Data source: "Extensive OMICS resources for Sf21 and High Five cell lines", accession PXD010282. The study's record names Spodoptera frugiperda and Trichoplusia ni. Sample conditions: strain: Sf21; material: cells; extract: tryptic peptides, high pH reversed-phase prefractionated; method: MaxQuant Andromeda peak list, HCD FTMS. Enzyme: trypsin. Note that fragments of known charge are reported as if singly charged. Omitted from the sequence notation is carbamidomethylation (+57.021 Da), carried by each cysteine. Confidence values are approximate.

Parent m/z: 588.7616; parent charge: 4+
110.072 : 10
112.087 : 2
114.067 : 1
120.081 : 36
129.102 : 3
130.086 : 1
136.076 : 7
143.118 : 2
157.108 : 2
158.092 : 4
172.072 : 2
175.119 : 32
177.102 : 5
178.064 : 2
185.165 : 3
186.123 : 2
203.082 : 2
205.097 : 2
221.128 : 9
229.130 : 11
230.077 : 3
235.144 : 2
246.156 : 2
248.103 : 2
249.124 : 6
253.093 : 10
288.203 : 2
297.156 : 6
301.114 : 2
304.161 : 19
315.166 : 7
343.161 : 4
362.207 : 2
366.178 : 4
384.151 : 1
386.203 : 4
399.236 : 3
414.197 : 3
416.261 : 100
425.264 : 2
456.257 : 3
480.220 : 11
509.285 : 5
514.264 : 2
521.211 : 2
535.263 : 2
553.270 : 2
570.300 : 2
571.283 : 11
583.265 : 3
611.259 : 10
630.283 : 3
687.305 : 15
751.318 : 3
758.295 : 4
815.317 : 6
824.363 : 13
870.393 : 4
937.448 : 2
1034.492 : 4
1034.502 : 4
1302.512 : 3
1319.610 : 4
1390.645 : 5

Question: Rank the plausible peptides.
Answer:
#1 DHINMM(ox)GFAGNNPLHGPNDER - strong

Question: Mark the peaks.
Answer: [(175.12, "y1"), (304.16, "y2"), (630.28, "y5"), (687.31, "y6"), (824.36, "y7"), (937.45, "y8"), (1034.50, "y9"), (1319.61, "y12"), (1390.65, "y13"), (253.09, "b2"), (366.18, "b3"), (480.22, "b4"), (611.26, "b5"), (758.30, "b6"), (815.32, "b7"), (157.11, "y1-H2O"), (158.09, "y1-NH3"), (751.32, "b7-CH4SO"), (583.27, "a5"), (172.07, "GN internal"), (177.10, "GF-CO internal"), (205.10, "GF internal"), (230.08, "ND internal"), (384.15, "GPND internal"), (110.07, "imm. H"), (112.09, "imm. R-NH3"), (120.08, "imm. F")]

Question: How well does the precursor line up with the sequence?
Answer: The m/z calculates to 588.7616, so the error is +0.1 ppm.

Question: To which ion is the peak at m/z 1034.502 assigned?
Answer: The peak at m/z 1034.502 is the ion y9, which here means the last 9 residues (PLHGPNDER), charge 1+.